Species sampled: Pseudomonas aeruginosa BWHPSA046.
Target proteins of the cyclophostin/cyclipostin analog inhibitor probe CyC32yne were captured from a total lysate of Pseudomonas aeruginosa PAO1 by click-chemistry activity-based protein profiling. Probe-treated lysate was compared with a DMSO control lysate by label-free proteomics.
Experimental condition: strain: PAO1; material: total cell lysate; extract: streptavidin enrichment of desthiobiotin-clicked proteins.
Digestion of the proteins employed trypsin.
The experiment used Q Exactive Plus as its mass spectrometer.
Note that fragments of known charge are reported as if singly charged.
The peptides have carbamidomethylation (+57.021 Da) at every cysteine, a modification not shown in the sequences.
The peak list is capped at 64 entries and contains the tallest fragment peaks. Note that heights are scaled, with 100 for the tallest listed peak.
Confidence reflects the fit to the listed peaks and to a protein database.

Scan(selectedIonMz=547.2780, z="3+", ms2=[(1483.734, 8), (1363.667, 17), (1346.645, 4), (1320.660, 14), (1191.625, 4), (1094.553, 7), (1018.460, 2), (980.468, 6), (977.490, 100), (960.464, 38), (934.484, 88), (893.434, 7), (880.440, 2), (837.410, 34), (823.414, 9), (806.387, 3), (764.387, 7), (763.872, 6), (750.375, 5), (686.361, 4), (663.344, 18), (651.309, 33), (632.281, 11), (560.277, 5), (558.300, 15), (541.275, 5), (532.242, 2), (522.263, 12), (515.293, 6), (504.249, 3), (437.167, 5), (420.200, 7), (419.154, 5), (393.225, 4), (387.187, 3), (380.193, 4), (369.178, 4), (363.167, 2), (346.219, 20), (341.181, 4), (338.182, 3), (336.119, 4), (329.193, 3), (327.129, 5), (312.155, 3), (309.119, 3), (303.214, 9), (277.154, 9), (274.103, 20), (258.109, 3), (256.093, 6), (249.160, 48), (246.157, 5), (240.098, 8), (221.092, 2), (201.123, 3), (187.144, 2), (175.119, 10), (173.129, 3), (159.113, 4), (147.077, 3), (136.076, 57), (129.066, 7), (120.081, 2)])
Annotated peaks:
ion	m/z
immonium Y	136.076
y1	175.119
int YG	221.092
a2	249.160
int GDT-H2O	256.093
int GDT	274.103
b2	277.154
y2-NH3	329.193
int YGD	336.119
y2	346.219
int GDTI	387.187
int PGHQ	420.200
int YGDT	437.167
b5-H2O	532.242
p-H2O+++	541.275
y4	558.300
int PGHQPD	632.281
b6	663.344
y5	686.361
y13++	763.872
y6-NH3	806.387
y6	823.414
y7	880.440
y8-NH3	960.464
y8	977.490
y10	1191.625
y12-NH3	1346.645
y12	1363.667
First choice: IYGDTIPGHQPDK[Carbamyl]R (prob. 90%)
Modifications: carbamylation on K13
Elemental formula: C71H110N22O23
Calculated mass: 1638.8114 Da
Precursor error: +0.5 ppm
Intensity explained: 57%
Backbone bonds with an ion: 10 of 13
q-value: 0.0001
Species: Pseudomonas aeruginosa
Residues the ladder does not order: G3-D4, T5-I6, P11-D12